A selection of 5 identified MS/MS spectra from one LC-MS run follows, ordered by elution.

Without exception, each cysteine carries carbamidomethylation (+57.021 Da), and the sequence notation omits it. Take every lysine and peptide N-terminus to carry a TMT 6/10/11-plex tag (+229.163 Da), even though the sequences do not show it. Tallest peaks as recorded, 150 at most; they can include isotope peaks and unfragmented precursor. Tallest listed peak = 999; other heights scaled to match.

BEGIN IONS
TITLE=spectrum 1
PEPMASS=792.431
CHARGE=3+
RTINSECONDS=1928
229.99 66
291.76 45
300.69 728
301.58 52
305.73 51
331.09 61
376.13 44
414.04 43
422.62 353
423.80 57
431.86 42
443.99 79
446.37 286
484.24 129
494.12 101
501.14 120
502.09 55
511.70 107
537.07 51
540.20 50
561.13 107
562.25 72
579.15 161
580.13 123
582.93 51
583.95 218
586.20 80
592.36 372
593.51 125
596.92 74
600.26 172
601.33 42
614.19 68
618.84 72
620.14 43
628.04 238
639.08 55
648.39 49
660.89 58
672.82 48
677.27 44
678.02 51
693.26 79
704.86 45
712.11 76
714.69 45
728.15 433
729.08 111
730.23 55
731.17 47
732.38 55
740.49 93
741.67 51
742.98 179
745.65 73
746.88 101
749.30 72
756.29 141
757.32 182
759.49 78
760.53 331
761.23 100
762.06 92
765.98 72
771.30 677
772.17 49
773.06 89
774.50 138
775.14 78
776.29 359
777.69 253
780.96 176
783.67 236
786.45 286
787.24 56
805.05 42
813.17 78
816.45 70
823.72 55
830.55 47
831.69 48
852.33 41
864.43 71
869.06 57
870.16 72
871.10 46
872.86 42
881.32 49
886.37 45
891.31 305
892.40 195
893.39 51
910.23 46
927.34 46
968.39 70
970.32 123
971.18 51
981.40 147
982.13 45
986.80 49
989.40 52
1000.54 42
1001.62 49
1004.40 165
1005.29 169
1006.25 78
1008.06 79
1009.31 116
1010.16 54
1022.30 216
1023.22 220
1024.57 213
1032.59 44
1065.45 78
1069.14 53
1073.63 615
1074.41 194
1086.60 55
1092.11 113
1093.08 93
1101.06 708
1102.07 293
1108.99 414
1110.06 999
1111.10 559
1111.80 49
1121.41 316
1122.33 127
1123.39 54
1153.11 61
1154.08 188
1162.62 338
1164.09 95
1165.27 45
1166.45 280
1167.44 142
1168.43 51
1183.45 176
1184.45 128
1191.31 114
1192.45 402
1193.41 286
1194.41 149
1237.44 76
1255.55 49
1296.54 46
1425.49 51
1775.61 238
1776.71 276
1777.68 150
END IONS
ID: PSSINYMVAPVTGNDVGIRR [99%]
PTMs: only the fixed ones
Intensity explained: 39%
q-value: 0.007
Source protein: Syntenin-1 (SDCBP, O00560)
Position in protein: 86-105
Neutral mass: 2374.271 Da
Marked peaks: 300.69 [y5 2+]; 1101.06 [b19 2+]; 728.15 [b5]; 1192.45 [b9]; 592.36 [y11 2+]; 1121.41 [b8]; 891.31 [b6]; 1193.41 [b9 13C]; 786.45 [precursor-H2O 3+]; 1166.45 [y11-NH3]; 1776.71 [b15 13C]; 1775.61 [b15]; 628.04 [y12 2+]; 1023.22 [b18 2+]; 1022.30 [b7]; 892.40 [b6 13C]; 742.98 [y14 2+]; 1183.45 [y11]; 600.26 [y5]; 1005.29 [b7-NH3]; 1004.40 [b7-H2O]; 981.40 [y18 2+]; 1167.44 [y11-NH3 13C]; 1184.45 [y11 13C]; 1122.33 [b8 13C]; 970.32 [y9-NH3]; 501.14 [y4 or b3]; 1092.11 [b19-H2O 2+]; 729.08 [b5 13C]; 561.13 [b8 2+]; 511.70 [b7 2+]; 494.12 [y9 2+]; 1006.25 [b7-NH3 13C]; 614.19 [b4]; 331.09 [y2]; 1086.60 [y10]; 971.18 [y9-NH3 13C]; 881.32 [y16 2+]; 886.37 [y8]; 677.27 [y13 2+]; 414.04 [b2]; 601.33 [y5 13C]

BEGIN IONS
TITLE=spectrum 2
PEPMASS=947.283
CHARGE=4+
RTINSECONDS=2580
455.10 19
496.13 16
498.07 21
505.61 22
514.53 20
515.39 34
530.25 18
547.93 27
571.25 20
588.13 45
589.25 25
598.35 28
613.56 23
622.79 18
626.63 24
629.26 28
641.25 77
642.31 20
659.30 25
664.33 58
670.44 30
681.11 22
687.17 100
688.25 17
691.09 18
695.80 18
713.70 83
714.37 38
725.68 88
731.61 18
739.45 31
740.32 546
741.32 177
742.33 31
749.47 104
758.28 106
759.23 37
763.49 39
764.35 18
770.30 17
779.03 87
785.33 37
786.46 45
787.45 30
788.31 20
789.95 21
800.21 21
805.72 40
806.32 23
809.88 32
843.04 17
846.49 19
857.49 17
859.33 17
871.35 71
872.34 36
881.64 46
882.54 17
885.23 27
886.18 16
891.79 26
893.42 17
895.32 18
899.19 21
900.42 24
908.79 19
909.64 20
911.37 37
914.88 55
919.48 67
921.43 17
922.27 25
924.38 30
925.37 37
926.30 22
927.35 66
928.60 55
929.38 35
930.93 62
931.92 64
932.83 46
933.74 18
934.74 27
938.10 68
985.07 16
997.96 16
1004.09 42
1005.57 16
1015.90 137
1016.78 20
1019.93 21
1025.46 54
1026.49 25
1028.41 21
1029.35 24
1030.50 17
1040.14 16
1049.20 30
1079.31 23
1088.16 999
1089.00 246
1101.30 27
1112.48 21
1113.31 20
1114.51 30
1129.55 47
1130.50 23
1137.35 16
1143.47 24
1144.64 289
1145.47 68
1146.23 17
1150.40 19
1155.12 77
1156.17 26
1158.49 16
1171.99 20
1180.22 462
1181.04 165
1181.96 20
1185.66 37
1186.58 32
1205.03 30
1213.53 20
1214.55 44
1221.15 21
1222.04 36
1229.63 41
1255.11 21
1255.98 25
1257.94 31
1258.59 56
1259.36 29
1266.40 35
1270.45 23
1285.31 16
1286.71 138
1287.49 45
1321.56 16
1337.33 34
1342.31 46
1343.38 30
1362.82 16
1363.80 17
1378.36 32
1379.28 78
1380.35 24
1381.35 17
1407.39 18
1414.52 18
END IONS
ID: GPSAVVPSTSTGGVALPITTAIETVNIHGDHSLK isolated at M+1 [99%]
PTMs: only the fixed ones
Intensity explained: 42%
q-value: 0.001
Source protein: Isoform 4 of Microtubule-associated protein 4 (MAP4, P27816-4)
Position in protein: 102-135
Neutral mass: 3785.103 Da (M+1 peak)
Marked peaks: 1088.16 [y18 2+]; 740.32 [b6]; 1180.22 [y20 2+]; 1144.64 [y19 2+]; 741.32 [b6 13C]; 1286.71 [y23 2+]; 1015.90 [y28 3+]; 749.47 [b15 2+]; 725.68 [y18 3+ or y11 2+]; 713.70 [b14 2+ or y4]; 641.25 [b5]; 1025.46 [b9]; 924.38 [b8]; 1026.49 [b9 13C]; 1112.48 [b10]; 642.31 [b5 13C]

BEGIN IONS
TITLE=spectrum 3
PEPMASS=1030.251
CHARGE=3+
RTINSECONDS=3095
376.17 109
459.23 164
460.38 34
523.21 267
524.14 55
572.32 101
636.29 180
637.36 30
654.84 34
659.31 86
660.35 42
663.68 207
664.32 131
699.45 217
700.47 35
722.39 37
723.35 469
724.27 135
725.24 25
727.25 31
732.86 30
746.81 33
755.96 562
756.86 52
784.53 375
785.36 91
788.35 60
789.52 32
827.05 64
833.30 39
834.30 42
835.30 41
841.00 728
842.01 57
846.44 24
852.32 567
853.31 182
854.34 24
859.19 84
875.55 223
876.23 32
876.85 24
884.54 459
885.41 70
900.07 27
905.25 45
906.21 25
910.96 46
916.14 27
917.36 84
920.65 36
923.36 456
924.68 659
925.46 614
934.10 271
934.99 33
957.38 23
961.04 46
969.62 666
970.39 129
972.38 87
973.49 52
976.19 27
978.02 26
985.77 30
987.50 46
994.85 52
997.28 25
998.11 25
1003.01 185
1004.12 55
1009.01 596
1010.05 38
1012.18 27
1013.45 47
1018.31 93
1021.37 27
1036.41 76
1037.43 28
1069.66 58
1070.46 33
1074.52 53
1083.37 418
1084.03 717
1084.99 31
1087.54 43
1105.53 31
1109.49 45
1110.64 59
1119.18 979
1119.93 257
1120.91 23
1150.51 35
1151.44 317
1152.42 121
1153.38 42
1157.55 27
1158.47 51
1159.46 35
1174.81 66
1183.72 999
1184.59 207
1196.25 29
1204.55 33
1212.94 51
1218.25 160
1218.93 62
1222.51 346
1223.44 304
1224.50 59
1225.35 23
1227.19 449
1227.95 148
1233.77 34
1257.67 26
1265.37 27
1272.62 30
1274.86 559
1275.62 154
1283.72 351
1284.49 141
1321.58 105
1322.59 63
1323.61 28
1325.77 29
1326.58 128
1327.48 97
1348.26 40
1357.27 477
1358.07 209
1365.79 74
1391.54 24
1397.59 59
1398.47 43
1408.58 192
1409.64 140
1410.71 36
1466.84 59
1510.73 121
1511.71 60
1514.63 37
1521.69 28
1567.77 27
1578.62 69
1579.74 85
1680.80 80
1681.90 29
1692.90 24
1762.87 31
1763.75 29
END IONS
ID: LKGYTSW[+31.9898]AIGLSVADLAESIM[+15.9949]K [85%]; or another sequence or form [15%]
PTMs: dioxidation on W7 and oxidation on M21
Intensity explained: 61%
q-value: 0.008
Source protein: L-lactate dehydrogenase A chain (LDHA, P00338)
Position in protein: 244-265
Neutral mass: 3087.731 Da
Marked peaks: 1183.72 [b18 2+]; 1119.18 [b17 2+]; 841.00 [b11 2+]; 1084.03 [b16 2+]; 969.62 [b14 2+]; 852.32 [y5]; 755.96 [b9 2+]; 1357.27 [b21 2+]; 723.35 [y4]; 884.54 [b12 2+]; 923.36 [y6]; 1227.19 [b19 2+]; 784.53 [b10 2+]; 1283.72 [b20 2+]; 1222.51 [y9]; 1151.44 [y8]; 1223.44 [y9 13C]; 934.10 [b13 2+]; 523.21 [y2]; 875.55 [b12-H2O 2+]; 699.45 [b8 2+]; 663.68 [b7 2+]; 1408.58 [y11]; 853.31 [y5 13C]; 636.29 [y3]; 1218.25 [b19-H2O 2+]; 1409.64 [y11 13C]; 724.27 [y4 13C]; 1326.58 [b7]; 1510.73 [b9]; 1152.42 [y8 13C]; 376.17 [y1]; 1321.58 [y10]; 1327.48 [b7 13C]; 1680.80 [b11]; 1036.41 [y7]; 1322.59 [y10 13C]; 1511.71 [b9 13C]; 1397.59 [b8]; 524.14 [y2 13C]; 1398.47 [b8 13C]; 834.30 [y5-H2O]; 1204.55 [y9-H2O]; 1762.87 [y15]; 637.36 [y3 13C]; 1681.90 [b11 13C]; 1763.75 [y15 13C]; 1521.69 [y12]; 1037.43 [y7 13C]; 1567.77 [b10]; 846.44 [y14 2+]

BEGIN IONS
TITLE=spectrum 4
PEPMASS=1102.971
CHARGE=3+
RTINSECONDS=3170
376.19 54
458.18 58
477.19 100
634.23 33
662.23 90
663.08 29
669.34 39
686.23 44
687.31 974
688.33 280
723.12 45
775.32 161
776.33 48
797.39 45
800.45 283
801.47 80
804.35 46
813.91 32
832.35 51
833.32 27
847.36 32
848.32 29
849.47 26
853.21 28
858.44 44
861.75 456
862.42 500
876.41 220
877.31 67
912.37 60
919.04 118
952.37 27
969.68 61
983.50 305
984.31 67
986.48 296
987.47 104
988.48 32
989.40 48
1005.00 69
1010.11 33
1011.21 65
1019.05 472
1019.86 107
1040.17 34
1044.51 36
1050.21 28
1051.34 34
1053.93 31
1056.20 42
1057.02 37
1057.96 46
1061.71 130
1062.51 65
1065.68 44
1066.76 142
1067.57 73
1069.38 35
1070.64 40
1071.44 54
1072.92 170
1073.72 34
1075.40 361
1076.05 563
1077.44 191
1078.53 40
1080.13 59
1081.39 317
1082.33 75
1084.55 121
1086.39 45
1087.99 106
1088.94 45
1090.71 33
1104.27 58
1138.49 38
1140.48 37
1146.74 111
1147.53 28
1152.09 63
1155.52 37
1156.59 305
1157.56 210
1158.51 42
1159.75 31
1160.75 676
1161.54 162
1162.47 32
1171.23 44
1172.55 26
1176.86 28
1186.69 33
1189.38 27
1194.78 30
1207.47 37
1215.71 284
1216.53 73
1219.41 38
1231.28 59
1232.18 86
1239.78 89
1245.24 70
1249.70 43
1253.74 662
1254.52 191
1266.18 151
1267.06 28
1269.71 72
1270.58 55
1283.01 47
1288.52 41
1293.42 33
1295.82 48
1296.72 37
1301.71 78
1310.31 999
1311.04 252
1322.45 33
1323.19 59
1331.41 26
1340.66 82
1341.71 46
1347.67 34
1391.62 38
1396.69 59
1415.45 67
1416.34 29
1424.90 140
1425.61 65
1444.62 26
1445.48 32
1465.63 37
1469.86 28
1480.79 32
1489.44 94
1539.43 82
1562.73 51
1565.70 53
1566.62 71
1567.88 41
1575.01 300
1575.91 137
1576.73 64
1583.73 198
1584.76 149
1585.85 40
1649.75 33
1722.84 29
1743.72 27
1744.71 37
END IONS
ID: VEGFLTPNKYDNEAIGLWLPLTK isolated at M+1 [99%]
PTMs: only the fixed ones
Intensity explained: 55%
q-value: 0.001
Source protein: Lysine-specific demethylase 3A (KDM3A, Q9Y4C1)
Position in protein: 586-608
Neutral mass: 3305.891 Da (M+1 peak)
Marked peaks: 1310.31 [b19 2+]; 687.31 [y4]; 1160.75 [b17 2+]; 1253.74 [b18 2+]; 1076.05 [b15 2+]; 862.42 [b11 2+]; 1019.05 [b14 2+]; 983.50 [b13 2+]; 1156.59 [y8]; 986.48 [y6]; 1215.71 [y17 2+]; 800.45 [y5]; 688.33 [y4 13C]; 876.41 [b6]; 1157.56 [y8 13C]; 1583.73 [y12]; 775.32 [b5]; 1266.18 [y18 2+]; 1584.76 [y12 13C]; 1424.90 [y21 2+]; 919.04 [b12 2+]; 987.47 [y6 13C]; 477.19 [y2]; 1489.44 [y22 2+]; 662.23 [b4]; 1340.66 [y10]; 801.47 [y5 13C]; 1269.71 [y9]; 877.31 [b6 13C]; 458.18 [b2]; 1270.58 [y9 13C]; 376.19 [y1]; 776.33 [b5 13C]; 1341.71 [y10 13C]; 669.34 [y4-H2O]; 1722.84 [b11]; 663.08 [b4 13C]; 1469.86 [y11]

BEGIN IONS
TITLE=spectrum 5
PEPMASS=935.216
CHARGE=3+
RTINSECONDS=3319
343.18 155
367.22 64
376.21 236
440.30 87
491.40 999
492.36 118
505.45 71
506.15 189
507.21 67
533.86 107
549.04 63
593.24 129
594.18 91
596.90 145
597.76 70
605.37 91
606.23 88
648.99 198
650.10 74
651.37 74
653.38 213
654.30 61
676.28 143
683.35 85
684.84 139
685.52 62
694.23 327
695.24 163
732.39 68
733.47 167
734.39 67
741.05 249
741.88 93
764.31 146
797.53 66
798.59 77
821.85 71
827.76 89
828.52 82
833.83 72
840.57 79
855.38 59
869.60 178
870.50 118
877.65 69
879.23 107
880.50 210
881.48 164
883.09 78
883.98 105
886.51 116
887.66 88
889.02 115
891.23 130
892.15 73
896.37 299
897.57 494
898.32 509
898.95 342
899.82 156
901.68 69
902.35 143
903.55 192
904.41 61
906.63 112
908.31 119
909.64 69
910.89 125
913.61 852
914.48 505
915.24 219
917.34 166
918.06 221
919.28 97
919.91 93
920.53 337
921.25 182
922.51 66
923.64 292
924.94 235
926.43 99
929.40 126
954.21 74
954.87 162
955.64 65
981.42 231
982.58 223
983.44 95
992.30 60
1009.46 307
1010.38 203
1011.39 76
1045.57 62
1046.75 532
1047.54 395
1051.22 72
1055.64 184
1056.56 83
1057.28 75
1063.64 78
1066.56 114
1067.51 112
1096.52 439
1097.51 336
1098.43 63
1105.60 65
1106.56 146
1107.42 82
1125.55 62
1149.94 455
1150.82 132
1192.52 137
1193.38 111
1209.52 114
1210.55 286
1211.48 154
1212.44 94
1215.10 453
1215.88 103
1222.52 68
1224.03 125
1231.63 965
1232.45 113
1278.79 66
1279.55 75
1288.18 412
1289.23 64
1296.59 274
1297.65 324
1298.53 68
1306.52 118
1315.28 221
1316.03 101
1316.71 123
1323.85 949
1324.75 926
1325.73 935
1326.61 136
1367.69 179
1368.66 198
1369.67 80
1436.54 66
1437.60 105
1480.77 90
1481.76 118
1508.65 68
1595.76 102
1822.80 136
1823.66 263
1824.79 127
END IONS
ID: LYSTW[+15.9949]IGGSILASLDTFKK [90%]
PTMs: oxidation on W5
Intensity explained: 44%
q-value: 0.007
Neutral mass: 2802.626 Da
Marked peaks: 491.40 [y4 2+]; 1231.63 [y18 2+]; 1323.85 [b10]; 1324.75 [b10 13C]; 898.32 [y13 2+]; 1149.94 [y17 2+]; 1215.10 [b18 2+]; 1096.52 [y5]; 1097.51 [y5 13C]; 694.23 [b4]; 1009.46 [b6]; 896.37 [b5]; 1210.55 [b9]; 1296.59 [y7]; 741.05 [y9 2+]; 376.21 [y1]; 981.42 [y4]; 653.38 [b10-H2O 2+]; 880.50 [y3]; 1010.38 [b6 13C]; 648.99 [y7 2+]; 506.15 [b2]; 1055.64 [y15 2+]; 1367.69 [y8]; 869.60 [y12 2+]; 733.47 [y2]; 695.24 [b4 13C]; 954.87 [y14 2+]; 343.18 [b1]; 1211.48 [b9 13C]; 676.28 [b4-H2O]; 1822.80 [b15]; 593.24 [b3]; 929.40 [precursor-H2O 3+]; 1066.56 [b7]; 1209.52 [y6]; 1480.77 [y9]; 734.39 [y2 13C]; 507.21 [b2 13C]; 1436.54 [b11]; 1278.79 [y7-H2O]; 797.53 [y10 2+]; 1105.60 [b8-H2O]; 367.22 [y2 2+]; 549.04 [y5 2+]

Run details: Taxon: Homo sapiens. Conditions of this sample: material: cultured cells (cell lysate); medium: RPMI with 10% FBS. The proteins underwent trypsin digestion. Instrument: Orbitrap Fusion Lumos; fragmentation: CID. The fragment scans are low resolution (about ±0.5 m/z).